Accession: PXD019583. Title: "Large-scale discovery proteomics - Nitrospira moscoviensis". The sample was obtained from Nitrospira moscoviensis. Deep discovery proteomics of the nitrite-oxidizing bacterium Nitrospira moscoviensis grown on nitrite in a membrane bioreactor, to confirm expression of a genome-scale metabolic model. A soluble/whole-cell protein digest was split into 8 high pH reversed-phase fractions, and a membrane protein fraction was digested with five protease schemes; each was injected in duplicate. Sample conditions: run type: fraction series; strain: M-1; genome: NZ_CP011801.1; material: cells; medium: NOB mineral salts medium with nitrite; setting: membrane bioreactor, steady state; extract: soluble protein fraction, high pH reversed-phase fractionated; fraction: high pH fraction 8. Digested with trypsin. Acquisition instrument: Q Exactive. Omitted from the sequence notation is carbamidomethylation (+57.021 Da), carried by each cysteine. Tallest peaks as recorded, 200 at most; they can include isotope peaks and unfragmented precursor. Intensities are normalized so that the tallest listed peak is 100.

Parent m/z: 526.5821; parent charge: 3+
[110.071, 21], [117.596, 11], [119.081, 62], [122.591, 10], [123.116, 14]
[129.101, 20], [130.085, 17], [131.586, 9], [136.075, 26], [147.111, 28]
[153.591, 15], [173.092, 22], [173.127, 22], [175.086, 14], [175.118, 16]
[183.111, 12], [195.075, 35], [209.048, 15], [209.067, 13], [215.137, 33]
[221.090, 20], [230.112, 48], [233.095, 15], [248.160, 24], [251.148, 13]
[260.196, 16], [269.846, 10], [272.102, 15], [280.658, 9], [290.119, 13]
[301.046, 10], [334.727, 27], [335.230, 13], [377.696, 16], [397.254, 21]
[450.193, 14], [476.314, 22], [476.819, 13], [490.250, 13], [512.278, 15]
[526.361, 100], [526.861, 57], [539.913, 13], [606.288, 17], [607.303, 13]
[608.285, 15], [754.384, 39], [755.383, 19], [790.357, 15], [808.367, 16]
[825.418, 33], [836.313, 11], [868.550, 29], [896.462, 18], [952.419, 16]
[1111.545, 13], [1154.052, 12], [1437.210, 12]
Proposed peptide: TQYGMTAAGGQDHLK
ID confidence: 99%
Alternatives: nothing close
Modifications: none | Elemental formula: C66H104N20O23S | Calculated mass: 1576.7304 Da | Mass error: -3.7 ppm | Share of listed intensity explained: 30% | Bonds covered: 9 of 14 | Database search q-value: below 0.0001 | Protein: Serine-glyoxylate transaminase (sgaA, A0A0K2GGS4) | Observed mass: 1576.724 Da | Order not shown by the fragments: T1-Q2, Y3-G4, M5-T6, G9-Q11
Peak labels:
230.112	b(2)
754.384	y(7)
825.418	y(8)
147.111	y(1)
136.075	imm(Y)
110.071	imm(H)
397.254	y(3)
129.101	y(1)-H2O
755.383	y(7) 13C
896.462	y(9)
130.085	y(1)-NH3
377.696	y(7) 2+
260.196	y(2)
512.278	y(4)
450.193	b(4)
490.250	y(10)-H2O 2+